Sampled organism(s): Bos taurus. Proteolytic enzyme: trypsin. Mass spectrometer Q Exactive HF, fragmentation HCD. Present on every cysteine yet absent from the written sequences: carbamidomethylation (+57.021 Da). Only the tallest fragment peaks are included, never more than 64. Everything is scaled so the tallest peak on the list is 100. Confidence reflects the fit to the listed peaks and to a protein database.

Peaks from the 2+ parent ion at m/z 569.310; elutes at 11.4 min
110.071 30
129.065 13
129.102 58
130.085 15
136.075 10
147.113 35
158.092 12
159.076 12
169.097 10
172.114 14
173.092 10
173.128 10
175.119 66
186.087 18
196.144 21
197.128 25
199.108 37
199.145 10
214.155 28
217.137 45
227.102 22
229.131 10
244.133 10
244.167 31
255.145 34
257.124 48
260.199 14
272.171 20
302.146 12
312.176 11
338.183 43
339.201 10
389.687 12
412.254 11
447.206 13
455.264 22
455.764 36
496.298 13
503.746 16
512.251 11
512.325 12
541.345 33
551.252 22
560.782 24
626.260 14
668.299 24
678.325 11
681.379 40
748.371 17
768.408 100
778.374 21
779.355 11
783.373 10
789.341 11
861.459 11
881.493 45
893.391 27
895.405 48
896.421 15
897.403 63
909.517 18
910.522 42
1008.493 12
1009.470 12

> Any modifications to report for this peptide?
No modifications to list.

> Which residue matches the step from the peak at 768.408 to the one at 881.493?
Gap of 113.085 observed, consistent with residue mass 113.084 for leucine or isoleucine (L/I).

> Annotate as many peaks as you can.
768.408 is y7+, 175.119 is y1+, 257.124 is b3+, 881.493 is y8+, 681.379 is y6+, 110.071 is immonium H, 129.065 is b2+, 496.298 is y4+, 158.092 is y1-NH3+, 312.176 is y2+, 229.131 is a3+

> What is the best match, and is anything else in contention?
AGQLSGQALHR (99%)